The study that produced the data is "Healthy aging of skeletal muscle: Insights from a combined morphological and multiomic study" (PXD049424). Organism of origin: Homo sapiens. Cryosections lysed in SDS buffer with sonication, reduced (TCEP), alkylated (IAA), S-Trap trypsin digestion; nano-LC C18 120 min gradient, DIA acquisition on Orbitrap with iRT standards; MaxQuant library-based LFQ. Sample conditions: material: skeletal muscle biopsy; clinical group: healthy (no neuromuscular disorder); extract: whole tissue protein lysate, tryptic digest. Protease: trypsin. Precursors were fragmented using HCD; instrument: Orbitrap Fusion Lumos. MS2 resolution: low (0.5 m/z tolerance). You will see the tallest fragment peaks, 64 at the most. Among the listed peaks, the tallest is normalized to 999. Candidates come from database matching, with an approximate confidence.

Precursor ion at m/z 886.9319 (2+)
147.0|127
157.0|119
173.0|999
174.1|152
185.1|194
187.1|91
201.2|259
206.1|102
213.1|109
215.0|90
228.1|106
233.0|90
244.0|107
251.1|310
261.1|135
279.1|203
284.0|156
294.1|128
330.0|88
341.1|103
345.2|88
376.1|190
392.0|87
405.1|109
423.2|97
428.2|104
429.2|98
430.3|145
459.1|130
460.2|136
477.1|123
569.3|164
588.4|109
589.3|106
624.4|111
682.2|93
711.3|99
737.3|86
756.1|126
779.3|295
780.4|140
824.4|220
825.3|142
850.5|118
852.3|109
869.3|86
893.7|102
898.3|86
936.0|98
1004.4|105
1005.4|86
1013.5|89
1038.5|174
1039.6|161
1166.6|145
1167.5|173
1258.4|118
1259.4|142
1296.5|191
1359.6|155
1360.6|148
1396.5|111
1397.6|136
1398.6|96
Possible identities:
1) DPYTEQTISLFQAMK isolated at M+1 (90%)
Molecular formula: C79H122N18O26S
Monoisotopic mass: 1770.8498 Da
Share of listed intensity explained: 21%
Species: Homo sapiens
Residues the ladder does not order: D1-P2, T4-E5, T7-I8, F11-M14
Peak annotations: [(147.0, "y1+"), (185.1, "a2+"), (213.1, "b2+"), (261.1, "y2-NH3+"), (376.1, "b3+"), (459.1, "b4-H2O+ or y4-H2O+"), (477.1, "b4+ or y4+"), (624.4, "y5+"), (737.3, "y6+"), (824.4, "y7+"), (825.3, "y7+ iso1"), (1038.5, "y9+"), (1166.6, "y10+"), (1396.5, "y12+")]